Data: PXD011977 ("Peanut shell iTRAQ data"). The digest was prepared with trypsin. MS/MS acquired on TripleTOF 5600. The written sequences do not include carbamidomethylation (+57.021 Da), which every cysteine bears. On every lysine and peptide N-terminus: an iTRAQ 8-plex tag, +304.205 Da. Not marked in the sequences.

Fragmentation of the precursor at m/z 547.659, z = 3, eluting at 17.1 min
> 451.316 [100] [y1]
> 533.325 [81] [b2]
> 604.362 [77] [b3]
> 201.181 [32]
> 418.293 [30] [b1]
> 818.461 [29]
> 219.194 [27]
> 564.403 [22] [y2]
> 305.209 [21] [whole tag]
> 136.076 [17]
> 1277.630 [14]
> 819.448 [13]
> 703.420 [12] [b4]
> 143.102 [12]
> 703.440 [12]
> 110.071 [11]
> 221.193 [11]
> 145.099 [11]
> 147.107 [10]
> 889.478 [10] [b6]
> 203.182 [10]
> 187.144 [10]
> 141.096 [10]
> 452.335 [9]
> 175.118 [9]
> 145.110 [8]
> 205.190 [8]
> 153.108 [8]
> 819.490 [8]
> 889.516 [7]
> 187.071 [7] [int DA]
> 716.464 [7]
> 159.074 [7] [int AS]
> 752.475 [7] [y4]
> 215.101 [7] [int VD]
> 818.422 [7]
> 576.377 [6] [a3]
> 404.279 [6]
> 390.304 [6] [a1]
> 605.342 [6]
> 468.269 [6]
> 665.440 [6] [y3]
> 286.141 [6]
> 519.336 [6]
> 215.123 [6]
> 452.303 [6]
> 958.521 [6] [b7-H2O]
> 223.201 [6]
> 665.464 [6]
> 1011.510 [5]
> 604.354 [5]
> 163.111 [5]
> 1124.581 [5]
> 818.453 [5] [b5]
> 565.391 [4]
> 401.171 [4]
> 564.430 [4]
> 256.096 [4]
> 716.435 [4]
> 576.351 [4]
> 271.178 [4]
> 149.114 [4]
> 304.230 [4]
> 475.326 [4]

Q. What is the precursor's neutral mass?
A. Taking the proton mass 1.00728 off the m/z and then multiplying by 3 gives 1639.955 Da.

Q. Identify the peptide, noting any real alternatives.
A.
1) IDAVDASTIK (high, 99%)

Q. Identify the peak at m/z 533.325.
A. m/z 533.325, ion b2, the first 2 residues (ID), charge 1+.

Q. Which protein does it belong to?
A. mitochondrial processing peptidase (Ahy_A07g036377, A0A445CG04), residues 483 to 492; the same sequence is also encoded elsewhere (other genes: 1).